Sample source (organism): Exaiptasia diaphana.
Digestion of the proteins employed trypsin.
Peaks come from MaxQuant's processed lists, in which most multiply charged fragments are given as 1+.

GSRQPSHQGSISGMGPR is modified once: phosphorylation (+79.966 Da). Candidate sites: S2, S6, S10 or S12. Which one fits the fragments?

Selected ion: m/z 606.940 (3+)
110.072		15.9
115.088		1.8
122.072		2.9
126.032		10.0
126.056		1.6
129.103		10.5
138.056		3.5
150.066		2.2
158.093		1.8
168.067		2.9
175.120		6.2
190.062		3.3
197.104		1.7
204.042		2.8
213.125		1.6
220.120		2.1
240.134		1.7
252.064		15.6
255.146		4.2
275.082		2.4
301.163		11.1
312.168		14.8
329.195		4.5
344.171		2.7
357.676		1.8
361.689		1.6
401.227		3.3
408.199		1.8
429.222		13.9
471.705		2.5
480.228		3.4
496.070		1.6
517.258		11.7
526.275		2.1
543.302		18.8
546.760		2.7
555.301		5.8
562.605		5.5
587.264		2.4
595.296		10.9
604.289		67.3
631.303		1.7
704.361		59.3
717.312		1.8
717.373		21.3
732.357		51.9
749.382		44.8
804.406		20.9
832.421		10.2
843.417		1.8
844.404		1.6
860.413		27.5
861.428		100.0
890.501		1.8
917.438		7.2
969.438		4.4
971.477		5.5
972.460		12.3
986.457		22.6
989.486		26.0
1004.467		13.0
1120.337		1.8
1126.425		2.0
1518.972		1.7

The modified residue is S6: GSRQPS[Phospho]HQGSISGMGPR. The observation of b3 at 301.163, b4 at 429.222 and b5 at 526.275 is consistent with S6 and inconsistent with S2. Putting the modification on S6 matches y8 at 804.406 and y10 at 989.486; putting it on S10 does not. The evidence from y6 at 604.289, y7 at 717.373 and y10 at 989.486 fits S6 and not S12.

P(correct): 0.99
Fragment assignments:
immonium H 110.072
y1-NH3 158.093
y1 175.120
y2-NH3 255.146
b3 301.163
y3-NH3 312.168
y3 329.195
a4 401.227
b4 429.222
y5 517.258
b5 526.275
y6-NH3 587.264
b6-H3PO4 595.296
y6 604.289
b13-H3PO4^2+ 631.303
y7 717.373
b7-H3PO4 732.357
y8 804.406
y9-H2O 843.417
y9-NH3 844.404
b8-H3PO4 860.413
y9 861.428
b9-H3PO4 917.438
y10-H2O 971.477
y10-NH3 972.460
y10 989.486
b10-H3PO4 1004.467